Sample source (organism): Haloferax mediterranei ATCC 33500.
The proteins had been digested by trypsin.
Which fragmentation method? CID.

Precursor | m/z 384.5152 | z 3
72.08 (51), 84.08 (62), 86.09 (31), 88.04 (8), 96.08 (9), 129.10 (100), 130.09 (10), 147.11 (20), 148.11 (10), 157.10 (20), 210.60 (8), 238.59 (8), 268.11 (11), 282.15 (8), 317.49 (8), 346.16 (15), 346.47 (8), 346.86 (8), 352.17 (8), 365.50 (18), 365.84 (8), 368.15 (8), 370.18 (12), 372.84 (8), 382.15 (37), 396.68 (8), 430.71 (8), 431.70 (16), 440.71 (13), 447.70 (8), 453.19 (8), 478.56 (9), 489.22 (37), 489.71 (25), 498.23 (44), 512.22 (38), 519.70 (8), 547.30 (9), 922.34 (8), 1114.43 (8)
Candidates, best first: unknown